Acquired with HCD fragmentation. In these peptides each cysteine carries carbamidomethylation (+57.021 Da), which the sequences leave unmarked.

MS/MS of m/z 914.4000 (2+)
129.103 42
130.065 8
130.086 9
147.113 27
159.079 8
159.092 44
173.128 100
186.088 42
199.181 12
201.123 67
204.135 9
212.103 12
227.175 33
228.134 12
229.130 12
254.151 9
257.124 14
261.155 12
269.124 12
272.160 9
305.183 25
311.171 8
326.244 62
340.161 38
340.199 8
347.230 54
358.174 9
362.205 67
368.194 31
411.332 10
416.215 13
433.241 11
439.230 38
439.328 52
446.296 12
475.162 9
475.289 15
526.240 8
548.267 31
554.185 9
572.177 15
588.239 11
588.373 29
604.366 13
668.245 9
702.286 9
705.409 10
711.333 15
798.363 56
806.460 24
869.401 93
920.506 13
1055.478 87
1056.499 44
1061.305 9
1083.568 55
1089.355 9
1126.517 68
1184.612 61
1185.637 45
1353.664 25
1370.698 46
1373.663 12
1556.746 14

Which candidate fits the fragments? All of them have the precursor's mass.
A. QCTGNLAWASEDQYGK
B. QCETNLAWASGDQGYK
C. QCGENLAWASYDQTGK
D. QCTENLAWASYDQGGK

C = QCGENLAWASYDQTGK. Ion matches (b and y): 2 for A, 1 for B, 12 for C and 3 for D.

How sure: 99%
Matched peaks:
y1-H2O: 129.103
y1-NH3: 130.086
y1: 147.113
W immonium: 159.092
y2: 204.135
y3: 305.183
y4-NH3: 416.215
y4: 433.241
b4: 475.162
y5: 548.267
b5-NH3: 572.177
b6: 702.286
y6: 711.333
y7: 798.363
y8: 869.401
y9: 1055.478
y10: 1126.517